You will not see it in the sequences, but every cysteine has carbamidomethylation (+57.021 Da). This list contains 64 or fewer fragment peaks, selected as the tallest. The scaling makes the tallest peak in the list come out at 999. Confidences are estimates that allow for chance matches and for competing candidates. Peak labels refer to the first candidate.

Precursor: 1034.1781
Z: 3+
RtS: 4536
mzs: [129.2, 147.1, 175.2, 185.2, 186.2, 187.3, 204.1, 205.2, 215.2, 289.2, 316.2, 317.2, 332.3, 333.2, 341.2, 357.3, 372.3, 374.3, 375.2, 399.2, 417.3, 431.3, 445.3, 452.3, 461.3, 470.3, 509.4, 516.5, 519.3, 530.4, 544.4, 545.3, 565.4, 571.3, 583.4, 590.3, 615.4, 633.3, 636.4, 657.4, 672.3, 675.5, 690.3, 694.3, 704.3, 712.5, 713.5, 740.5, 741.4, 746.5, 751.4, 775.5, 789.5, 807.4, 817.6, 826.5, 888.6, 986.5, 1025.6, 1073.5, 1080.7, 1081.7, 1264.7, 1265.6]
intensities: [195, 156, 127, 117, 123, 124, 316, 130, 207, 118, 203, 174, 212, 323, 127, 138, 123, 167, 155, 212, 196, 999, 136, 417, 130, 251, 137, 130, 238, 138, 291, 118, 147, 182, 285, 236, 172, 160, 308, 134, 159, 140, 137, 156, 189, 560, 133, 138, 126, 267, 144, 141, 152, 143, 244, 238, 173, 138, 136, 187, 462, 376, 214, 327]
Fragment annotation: [(147.1, "y1 +K"), (204.1, "y2 +G"), (317.2, "y3 +I"), (374.3, "y4 +G"), (431.3, "y5 +G"), (544.4, "y6 +I"), (615.4, "y7 +A"), (712.5, "y8 +P"), (826.5, "y9 +N"), (986.5, "y10 +C"), (1073.5, "y11 +S"), (333.2, "b3 +M(ox)GQ"), (461.3, "b4 +Q"), (657.4, "b6-H2O"), (545.3, "y6 iso1"), (713.5, "y8 iso1")]
Best hit: M(ox)GQQTLLLTHNIDTLGQM(ox)SCNPAIGGIGK (prob. 0.99)
Modified residues: oxidation on M1 and oxidation on M18
Precursor error: -0.9 ppm
Matched intensity: 32%
Order taken from the database: M1-Q3, T5-M18

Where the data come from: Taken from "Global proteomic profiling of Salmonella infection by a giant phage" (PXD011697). Sample conditions: organism: Salmonella enterica serovar Typhimurium; material: cells; medium: M9CA medium with glucose. The peptides come from proteins digested with trypsin. Instrument of acquisition: Orbitrap Fusion Lumos. The fragment scans are low resolution (about ±0.5 m/z).